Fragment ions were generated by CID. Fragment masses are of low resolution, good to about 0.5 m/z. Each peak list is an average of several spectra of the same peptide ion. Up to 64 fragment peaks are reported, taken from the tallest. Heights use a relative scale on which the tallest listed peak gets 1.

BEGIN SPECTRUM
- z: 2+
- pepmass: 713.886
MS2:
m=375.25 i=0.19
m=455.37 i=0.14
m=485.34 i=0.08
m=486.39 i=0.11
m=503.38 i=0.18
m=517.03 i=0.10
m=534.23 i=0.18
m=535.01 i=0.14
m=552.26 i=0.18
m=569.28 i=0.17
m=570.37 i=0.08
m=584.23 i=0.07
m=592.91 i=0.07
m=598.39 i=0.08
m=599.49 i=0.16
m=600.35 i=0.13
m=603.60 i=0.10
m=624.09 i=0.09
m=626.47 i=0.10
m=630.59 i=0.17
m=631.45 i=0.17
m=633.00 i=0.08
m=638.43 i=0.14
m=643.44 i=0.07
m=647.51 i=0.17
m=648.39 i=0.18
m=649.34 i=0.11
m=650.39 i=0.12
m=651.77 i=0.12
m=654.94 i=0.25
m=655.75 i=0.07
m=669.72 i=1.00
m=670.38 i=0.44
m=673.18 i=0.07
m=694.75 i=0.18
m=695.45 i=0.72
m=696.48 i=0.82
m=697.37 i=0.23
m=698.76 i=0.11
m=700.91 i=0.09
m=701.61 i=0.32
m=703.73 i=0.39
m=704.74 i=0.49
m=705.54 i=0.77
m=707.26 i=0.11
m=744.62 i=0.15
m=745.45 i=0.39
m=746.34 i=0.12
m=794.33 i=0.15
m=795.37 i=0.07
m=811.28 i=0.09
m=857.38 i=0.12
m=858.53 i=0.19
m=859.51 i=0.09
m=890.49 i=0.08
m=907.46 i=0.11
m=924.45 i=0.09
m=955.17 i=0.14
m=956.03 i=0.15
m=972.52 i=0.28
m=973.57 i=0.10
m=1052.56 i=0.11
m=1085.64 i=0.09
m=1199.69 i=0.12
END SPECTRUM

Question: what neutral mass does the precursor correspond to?
1425.757 Da. Working: subtract the proton mass 1.00728 from the m/z, then multiply by 2.

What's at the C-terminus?
Lysine, i.e. K.

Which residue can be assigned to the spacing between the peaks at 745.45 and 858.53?
With a residue mass of 113.08, leucine or isoleucine (L/I) matches the gap of 113.08.

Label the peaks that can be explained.
704.74: parent-H2O^2
745.45: y6
972.52: y8
858.53: y7
375.25: y3
503.38: y4
552.26: b5-NH3
569.28: b5
455.37: b4
746.34: y6 iso1
1199.69: y10
1052.56: b9
907.46: b8-NH3
973.57: y8 iso1
859.51: y7 iso1
924.45: b8
1085.64: y9
598.39: y5-H2O
570.37: b5 iso1
485.34: y4-H2O

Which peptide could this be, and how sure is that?
1. INNLNLEIQNNK, probability 99%

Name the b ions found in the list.
b4, b5, b8 and b9.